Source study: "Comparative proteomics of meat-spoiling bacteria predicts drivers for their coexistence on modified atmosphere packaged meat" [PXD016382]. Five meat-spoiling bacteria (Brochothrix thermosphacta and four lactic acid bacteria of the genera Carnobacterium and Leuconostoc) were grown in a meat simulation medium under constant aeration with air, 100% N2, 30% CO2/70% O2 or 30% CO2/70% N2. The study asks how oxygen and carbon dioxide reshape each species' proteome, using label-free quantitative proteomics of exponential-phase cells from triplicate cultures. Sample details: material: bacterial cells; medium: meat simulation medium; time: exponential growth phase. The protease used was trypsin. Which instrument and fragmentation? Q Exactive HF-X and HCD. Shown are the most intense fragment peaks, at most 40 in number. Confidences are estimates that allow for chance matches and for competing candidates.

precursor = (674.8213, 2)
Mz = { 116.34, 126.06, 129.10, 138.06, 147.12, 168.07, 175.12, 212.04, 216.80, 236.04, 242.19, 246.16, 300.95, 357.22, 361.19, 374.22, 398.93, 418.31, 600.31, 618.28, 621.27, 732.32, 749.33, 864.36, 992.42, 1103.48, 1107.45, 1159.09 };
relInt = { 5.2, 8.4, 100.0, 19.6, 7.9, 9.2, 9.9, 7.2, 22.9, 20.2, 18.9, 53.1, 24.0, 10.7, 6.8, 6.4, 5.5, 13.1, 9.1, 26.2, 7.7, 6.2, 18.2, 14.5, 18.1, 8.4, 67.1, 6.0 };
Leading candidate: LKDQDQMEDAR
ID confidence: 0.99
Other possibilities: none
Formula: C53H89N17O22S; Calculated mass: 1347.6089 Da; Error: +14.2 ppm; Matched intensity: 51%; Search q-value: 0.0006; Observed mass: 1347.628 Da; Order not fixed by the main ion series: M7-E8
Peaks accounted for: 175.12 -> y_1, 242.19 -> b_2, 246.16 -> y_2, 357.22 -> b_3, 361.19 -> y_3, 600.31 -> b_5, 618.28 -> y_10^2+, 621.27 -> y_5, 749.33 -> y_6, 864.36 -> y_7, 992.42 -> y_8, 1103.48 -> b_9, 1107.45 -> y_9